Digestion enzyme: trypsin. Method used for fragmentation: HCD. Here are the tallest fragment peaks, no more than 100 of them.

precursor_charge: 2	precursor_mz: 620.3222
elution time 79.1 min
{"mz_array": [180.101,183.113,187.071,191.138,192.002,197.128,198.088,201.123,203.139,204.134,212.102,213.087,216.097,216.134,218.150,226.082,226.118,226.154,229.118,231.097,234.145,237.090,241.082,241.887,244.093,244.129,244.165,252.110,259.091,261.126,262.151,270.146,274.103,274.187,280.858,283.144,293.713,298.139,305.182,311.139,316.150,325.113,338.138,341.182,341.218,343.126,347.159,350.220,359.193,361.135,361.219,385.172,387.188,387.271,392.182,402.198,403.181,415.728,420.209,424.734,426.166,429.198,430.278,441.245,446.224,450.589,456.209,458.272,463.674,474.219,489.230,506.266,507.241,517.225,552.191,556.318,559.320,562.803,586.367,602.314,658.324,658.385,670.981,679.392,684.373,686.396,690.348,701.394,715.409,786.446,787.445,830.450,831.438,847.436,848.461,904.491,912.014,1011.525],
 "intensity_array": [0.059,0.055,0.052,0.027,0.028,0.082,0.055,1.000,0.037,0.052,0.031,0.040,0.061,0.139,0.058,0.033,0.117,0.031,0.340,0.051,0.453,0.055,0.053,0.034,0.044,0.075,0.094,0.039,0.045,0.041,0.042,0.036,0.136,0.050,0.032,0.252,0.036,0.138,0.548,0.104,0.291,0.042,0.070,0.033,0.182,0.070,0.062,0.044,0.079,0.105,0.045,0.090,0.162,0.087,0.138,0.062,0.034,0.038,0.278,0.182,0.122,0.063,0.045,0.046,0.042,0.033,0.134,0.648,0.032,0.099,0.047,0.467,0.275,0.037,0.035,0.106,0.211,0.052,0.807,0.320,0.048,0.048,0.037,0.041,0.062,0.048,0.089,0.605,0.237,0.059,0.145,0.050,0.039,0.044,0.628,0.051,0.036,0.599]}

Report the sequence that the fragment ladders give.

The neutral mass of the precursor (m/z 620.3222, 2+) is 1238.630 Da.

For the y series, read from the C-terminus and start from water plus a proton (19.018):
y2 262.151: +243.133 = a gap (could be D + K, or R + S, in either order)
y3 361.219: +99.068 = V
y4 458.272: +97.053 = P
y5 586.367: +128.095 = K
y6 701.394: +115.027 = D
y7 848.461: +147.067 = F
y8 1011.525: +163.064 = Y
Last y -> MH+ (whole peptide): 228.11 = a gap (could be D + L/I, or E + V, or M + P, in either order)

Start at 1.007 (a proton) and follow the b series from the N-terminus:
b2 229.118: +228.111 = a gap (could be D + L/I, or E + V, or M + P, in either order)
b3 392.182: +163.064 = Y

Partial sequence: [gap 228.111]YFDKPV[gap 243.133].

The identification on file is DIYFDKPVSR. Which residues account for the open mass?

228.111 = DI (calculated 228.111)
243.133 = SR (calculated 243.133)
The whole peptide comes to 1238.630 Da, against 1238.630 measured.

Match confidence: firm, 99%
Ions assigned: internal-PV (197.128) | a2 (201.123) | internal-DK-CO (216.134) | internal-KP (226.154) | b2 (229.118) | internal-DK (244.129) | y2 (262.151) | internal-YF-CO (283.144) | internal-YF (311.139) | internal-DKP (341.182) | y3 (361.219) | b3 (392.182) | y7-H2O(2+) (415.728) | y7(2+) (424.734) | internal-YFD (426.166) | y4-NH3 (441.245) | y4 (458.272) | y8(2+) (506.266) | y9(2+) (562.803) | y5 (586.367) | y6-NH3 (684.373) | y6 (701.394) | y7-H2O (830.450) | y7-NH3 (831.438) | y7 (848.461) | y8 (1011.525)
Likely also present: LM[+15.9949]AHDENNEAGVGDLVR/3 at m/z 619.29, with b2 (261.126) | y2 (274.187) | y3 (387.271) | y5 (559.320) | y6 (658.385) | y7 (715.409) | y8 (786.446)